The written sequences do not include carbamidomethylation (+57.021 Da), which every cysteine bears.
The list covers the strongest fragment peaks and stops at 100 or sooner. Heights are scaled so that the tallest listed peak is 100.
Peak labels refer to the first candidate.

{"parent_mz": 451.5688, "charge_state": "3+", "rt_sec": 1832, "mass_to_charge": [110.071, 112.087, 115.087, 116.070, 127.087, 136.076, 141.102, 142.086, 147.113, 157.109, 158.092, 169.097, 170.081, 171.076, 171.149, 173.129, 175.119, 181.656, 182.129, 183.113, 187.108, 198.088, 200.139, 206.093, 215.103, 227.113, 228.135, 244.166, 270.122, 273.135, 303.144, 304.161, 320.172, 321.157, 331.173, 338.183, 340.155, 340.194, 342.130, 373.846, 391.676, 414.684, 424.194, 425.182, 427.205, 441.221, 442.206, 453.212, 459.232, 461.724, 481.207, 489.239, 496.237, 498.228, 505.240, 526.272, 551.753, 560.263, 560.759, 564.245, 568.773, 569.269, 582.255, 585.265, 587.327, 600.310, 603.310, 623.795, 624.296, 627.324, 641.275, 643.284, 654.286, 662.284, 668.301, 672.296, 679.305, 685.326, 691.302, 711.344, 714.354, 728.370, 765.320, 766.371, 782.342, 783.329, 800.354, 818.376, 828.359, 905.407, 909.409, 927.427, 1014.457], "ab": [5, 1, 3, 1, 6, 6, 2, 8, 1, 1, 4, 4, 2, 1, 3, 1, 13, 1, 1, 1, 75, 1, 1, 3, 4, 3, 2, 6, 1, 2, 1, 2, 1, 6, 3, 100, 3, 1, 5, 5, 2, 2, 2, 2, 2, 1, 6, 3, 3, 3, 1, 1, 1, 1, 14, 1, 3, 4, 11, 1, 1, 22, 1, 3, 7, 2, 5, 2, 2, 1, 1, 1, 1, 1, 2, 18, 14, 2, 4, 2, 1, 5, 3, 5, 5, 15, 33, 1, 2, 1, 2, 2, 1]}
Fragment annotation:
ion	m/z
y1 +R	175.119
y4 +DAQ	489.239
y6 +SD	691.302
y7 +H	828.359
y7²⁺	414.684
y8 +V	927.427
y1-H2O	157.109
y1-NH3	158.092
y9-NH3²⁺	505.240
y10-H2O²⁺	568.773
y10-NH3²⁺	569.269
a2	171.149
immonium H	110.071
immonium R-NH3	112.087
First choice: VVQVVHSDDAQR
Estimated confidence: 0.90
PTMs: none
Chemical formula: C56H93N19O20
Bond coverage: 5 of 11
Precursor neutral mass: 1351.685 Da
Order not shown by the fragments: V1-V4, S7-D8, D9-Q11
Probable second peptide in the scan: QVIAGGDSTVHDR, charge 3, m/z 452.23; its peaks: b2 228.135, y3 427.205, y4 526.272, y5 627.324, y6 714.354, y10 1014.457

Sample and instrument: Sample organism: Mycobacterium tuberculosis H37Rv. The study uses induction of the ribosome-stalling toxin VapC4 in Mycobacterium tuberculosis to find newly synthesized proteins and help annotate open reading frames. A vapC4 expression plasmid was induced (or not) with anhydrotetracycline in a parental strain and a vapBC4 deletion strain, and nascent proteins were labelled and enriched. Cleavage enzyme: trypsin. These spectra were measured on Orbitrap Eclipse.